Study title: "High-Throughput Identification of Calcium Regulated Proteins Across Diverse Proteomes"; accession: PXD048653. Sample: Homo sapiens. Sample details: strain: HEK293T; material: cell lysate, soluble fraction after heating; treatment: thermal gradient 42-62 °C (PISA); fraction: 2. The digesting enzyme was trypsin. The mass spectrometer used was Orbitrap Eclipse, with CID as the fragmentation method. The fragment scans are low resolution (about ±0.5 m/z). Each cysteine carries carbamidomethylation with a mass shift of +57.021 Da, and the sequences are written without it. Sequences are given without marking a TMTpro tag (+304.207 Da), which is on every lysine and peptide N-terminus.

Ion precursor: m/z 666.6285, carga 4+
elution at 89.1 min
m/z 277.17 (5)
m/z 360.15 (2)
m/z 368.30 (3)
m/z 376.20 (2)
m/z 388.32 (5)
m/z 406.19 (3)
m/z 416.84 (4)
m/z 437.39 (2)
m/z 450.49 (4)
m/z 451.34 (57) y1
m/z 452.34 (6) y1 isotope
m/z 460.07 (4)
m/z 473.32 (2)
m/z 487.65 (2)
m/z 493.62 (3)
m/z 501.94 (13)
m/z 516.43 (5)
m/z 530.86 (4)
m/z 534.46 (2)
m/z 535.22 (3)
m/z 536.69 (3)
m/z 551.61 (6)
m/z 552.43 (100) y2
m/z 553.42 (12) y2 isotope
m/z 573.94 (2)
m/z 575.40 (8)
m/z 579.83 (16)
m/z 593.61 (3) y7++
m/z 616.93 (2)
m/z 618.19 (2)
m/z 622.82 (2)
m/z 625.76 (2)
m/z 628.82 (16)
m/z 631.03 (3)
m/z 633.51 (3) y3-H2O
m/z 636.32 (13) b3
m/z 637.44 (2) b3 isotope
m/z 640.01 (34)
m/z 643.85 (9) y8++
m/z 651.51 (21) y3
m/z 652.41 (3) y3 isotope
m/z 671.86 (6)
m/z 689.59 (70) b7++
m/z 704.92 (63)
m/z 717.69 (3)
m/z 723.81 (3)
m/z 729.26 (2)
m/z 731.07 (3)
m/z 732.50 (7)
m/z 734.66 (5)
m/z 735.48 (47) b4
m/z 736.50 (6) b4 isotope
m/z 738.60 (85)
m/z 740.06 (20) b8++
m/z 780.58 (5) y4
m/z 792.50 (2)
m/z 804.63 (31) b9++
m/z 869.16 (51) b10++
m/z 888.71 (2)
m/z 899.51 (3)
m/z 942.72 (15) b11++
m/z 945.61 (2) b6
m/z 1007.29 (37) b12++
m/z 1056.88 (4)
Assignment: ESDVPLKTEEFEVTK
ID confidence: very strong, 99%
Modifications: only the fixed ones; Molecular formula: C101[13C]21H198N20[15N]6O38; Theoretical neutral mass: 2662.4887 Da; Matched intensity: 59%; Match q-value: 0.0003; Protein's organism: Homo sapiens; Order not shown by the fragments: E1-D3, P5-L6